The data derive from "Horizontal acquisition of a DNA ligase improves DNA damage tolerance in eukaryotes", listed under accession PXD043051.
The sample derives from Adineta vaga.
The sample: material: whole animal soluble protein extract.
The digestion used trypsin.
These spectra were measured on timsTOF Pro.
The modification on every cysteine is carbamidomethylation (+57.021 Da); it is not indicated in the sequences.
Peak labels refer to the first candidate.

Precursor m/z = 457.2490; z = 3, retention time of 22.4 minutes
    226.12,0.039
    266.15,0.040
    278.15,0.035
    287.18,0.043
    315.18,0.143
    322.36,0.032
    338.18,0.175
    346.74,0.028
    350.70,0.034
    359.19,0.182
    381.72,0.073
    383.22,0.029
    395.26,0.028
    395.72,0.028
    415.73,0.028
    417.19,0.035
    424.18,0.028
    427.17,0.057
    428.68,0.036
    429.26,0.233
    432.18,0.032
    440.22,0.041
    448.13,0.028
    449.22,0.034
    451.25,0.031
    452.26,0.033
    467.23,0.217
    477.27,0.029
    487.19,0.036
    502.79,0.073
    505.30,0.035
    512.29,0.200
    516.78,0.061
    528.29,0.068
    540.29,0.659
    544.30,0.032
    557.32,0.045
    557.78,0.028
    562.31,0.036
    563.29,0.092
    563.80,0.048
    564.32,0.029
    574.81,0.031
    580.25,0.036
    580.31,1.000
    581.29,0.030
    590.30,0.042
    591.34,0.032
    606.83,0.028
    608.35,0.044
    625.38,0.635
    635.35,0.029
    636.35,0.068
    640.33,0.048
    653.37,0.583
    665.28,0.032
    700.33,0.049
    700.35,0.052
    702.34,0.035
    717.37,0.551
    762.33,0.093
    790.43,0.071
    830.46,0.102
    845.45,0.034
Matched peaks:
| m/z | ion |
|---|---|
| 338.18 | y2 |
| 467.23 | y3 |
| 580.31 | y4 |
| 717.37 | y5 |
| 359.19 | y5++ |
| 830.46 | y6 |
| 415.73 | y6++ |
| 528.29 | y8++ |
| 563.80 | y9++ |
| 315.18 | b3 |
| 540.29 | b5 |
| 653.37 | b6 |
| 790.43 | b7 |
| 395.72 | b7++ |
| 452.26 | b8++ |
| 516.78 | b9++ |
| 449.22 | y3-H2O |
| 562.31 | y4-H2O |
| 563.29 | y4-NH3 |
| 700.33 | y5-NH3 |
| 635.35 | b6-H2O |
| 636.35 | b6-NH3 |
| 287.18 | a3 |
| 512.29 | a5 |
| 625.38 | a6 |
| 451.25 | prec-H2O+++ |
| 226.12 | internal-PQ |
Assignment: SRAPQLHLEYR
Estimated probability: 99%
Modifications: none; Monoisotopic mass: 1368.7262 Da; Precursor error: -0.8 ppm; Intensity explained: 76%; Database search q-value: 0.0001; Residues the ladder does not order: S1-R2, P4-Q5, Y10-R11